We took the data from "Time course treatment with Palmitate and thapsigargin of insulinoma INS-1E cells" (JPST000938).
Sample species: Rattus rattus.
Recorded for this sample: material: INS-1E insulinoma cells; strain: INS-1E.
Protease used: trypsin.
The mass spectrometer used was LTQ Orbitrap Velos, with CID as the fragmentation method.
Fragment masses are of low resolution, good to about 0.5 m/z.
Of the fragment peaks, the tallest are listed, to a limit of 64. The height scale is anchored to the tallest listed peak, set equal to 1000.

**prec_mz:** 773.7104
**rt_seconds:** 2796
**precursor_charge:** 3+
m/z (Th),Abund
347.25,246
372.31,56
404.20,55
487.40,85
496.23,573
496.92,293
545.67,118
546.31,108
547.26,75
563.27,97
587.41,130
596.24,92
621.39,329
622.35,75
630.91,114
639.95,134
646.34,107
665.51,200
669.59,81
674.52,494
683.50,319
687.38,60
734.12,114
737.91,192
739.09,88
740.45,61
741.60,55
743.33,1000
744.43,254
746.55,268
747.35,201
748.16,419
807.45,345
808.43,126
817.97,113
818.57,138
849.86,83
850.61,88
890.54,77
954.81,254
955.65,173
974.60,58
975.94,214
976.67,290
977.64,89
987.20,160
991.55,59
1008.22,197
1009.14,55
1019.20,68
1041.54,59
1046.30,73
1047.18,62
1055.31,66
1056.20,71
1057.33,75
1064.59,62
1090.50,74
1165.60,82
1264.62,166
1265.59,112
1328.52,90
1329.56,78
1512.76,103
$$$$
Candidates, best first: {"(+304.21)-SNDRVDVTSSFPM(+15.99)TDTAR": "very high, 99%"}
Theoretical neutral mass: 2318.1115 Da
Precursor error: -0.9 ppm
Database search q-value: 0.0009
From protein: Leucine rich repeats and calponin homology domain containing 3 (Lrch3, D3ZWD1)
Peak annotations: y3 (347.25); y7++ (404.20); b6++ (496.23); y5 (563.27); b8++ (596.24); b3 (621.39); b3 iso1 (622.35); b9-H2O++ (630.91); b9++ (639.95); b10-H2O++ (674.52); b10++ (683.50); b11-H2O++ (748.16); y7 (807.45); y7 iso1 (808.43); y15++ (849.86); b6-NH3 (974.60); b15++ (987.20); b6 (991.55); y9 (1041.54); b7 (1090.50); y12 (1328.52); y12 iso1 (1329.56); b11 (1512.76)